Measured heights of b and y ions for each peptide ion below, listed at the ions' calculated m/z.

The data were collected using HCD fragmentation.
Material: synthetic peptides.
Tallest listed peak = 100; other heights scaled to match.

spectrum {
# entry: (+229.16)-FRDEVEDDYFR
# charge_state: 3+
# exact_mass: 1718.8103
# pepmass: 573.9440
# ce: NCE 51
Product m/z	INTENSITY %	annotation
175.119	100	y1
243.129	2	y3++
267.173	12	b2++
322.187	15	y2
324.687	31	b3++
377.239	23	b1
389.208	20	b4++
438.742	3	b5++
485.251	40	y3
503.264	8	b6++
533.340	4	b2
560.777	12	b7++
600.278	15	y4
618.291	5	b8++
648.367	4	b3
715.305	4	y5
777.409	3	b4
844.347	4	y6
876.478	2	b5
943.416	2	y7
1120.547	2	b7
}

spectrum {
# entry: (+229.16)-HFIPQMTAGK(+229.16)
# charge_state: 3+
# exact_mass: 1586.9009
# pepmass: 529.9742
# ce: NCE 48
Product m/z	INTENSITY %	annotation
257.652	4	b2++
314.194	2	b3++
367.229	100	b1
376.276	13	y1
433.297	41	y2
504.334	31	y3
514.298	86	b2
605.382	22	y4
627.382	36	b3
736.422	8	y5
852.493	1	b5
}

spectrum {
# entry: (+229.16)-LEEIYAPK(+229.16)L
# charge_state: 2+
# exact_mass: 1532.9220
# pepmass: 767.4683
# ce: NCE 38
Product m/z	INTENSITY %	annotation
343.254	35	b1
472.297	32	b2
489.360	5	y2
586.413	100	y3
601.339	57	b3
657.450	29	y4
701.921	9	b8++
714.424	33	b4
820.513	17	y5
877.487	29	b5
933.597	5	y6
948.524	27	b6
1062.640	5	y7
1191.682	5	y8
}

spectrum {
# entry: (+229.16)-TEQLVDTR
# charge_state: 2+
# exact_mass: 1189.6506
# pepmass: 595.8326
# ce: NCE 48
Product m/z	INTENSITY %	annotation
175.119	30	y1
276.167	100	y2
331.218	8	b1
391.194	1	y3
460.260	13	b2
588.319	17	b3
701.403	4	b4
915.498	1	b6
}

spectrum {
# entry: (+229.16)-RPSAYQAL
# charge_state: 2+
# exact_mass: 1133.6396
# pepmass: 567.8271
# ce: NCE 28
Product m/z	INTENSITY %	annotation
132.102	9	y1
203.139	16	y2
321.200	4	b4++
331.198	4	y3
386.271	10	b1
402.732	9	b5++
466.761	97	b6++
494.261	4	y4
502.280	100	b7++
641.393	3	b4
749.383	5	y7
804.457	8	b5
932.515	11	b6
1003.552	3	b7
}

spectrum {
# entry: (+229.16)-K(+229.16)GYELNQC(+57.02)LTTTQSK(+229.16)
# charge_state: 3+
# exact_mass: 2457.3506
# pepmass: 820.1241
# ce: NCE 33
Product m/z	INTENSITY %	annotation
294.218	3	b1++
296.187	3	y3++
322.728	2	b2++
346.711	5	y4++
376.276	43	y1
397.234	1	y5++
404.260	13	b3++
447.758	2	y6++
463.308	92	y2
468.781	70	b4++
504.300	1	y7++
525.323	32	b5++
582.345	69	b6++
584.316	1	y8++
587.428	9	b1
591.366	69	y3
644.450	2	b2
646.374	88	b7++
692.414	64	y4
726.389	100	b8++
782.932	46	b9++
793.462	59	y5
807.513	3	b3
833.455	31	b10++
883.979	6	b11++
894.509	58	y6
934.503	4	b12++
936.555	10	b4
998.532	4	b13++
1007.593	18	y7
1042.048	2	b14++
1049.640	6	b5
1163.682	9	b6
1167.624	13	y8
1291.741	4	b7
1295.683	3	y9
1409.726	1	y10
1451.772	1	b8
}

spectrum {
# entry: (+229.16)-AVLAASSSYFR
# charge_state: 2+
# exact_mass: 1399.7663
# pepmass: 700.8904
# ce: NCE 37
Product m/z	INTENSITY %	annotation
175.119	65	y1
301.207	100	b1
322.187	8	y2
400.276	74	b2
485.251	5	y3
513.360	50	b3
572.283	6	y4
584.397	53	b4
655.434	38	b5
659.315	7	y5
742.466	19	b6
746.347	11	y6
817.384	20	y7
829.498	10	b7
888.421	34	y8
916.530	17	b8
1001.505	41	y9
1079.593	4	b9
1100.573	31	y10
1226.662	11	b10
}

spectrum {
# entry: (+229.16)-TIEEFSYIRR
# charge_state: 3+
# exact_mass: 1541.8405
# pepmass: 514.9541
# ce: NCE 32
Product m/z	INTENSITY %	annotation
175.119	48	y1
304.187	3	y4++
331.220	9	y2
347.703	7	y5++
421.238	59	y6++
444.302	28	b2
485.759	30	y7++
550.280	4	y8++
573.345	51	b3
606.821	11	y9++
607.367	8	y4
684.872	50	b9++
702.387	100	b4
841.468	2	y6
849.456	15	b5
936.488	16	b6
970.510	3	y7
1099.551	6	y8
}

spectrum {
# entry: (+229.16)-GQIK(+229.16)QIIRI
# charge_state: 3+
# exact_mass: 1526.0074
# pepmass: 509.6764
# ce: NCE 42
Product m/z	INTENSITY %	annotation
132.102	2	y1
287.192	8	b1
288.203	10	y2
401.287	8	y3
415.250	36	b2
443.300	64	b4++
507.329	100	b5++
514.371	4	y4
528.334	10	b3
556.889	6	y7++
563.871	46	b6++
620.413	26	b7++
642.430	6	y5
}

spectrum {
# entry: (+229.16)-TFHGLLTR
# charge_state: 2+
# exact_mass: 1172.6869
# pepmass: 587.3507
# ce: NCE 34
Product m/z	INTENSITY %	annotation
175.119	68	y1
276.167	9	y2
331.218	28	b1
336.687	100	b4++
348.711	4	y6++
389.251	5	y3
393.229	32	b5++
449.771	6	b6++
478.286	32	b2
502.335	4	y4
559.356	21	y5
615.345	16	b3
672.367	34	b4
696.415	18	y6
785.451	21	b5
843.484	23	y7
898.535	9	b6
}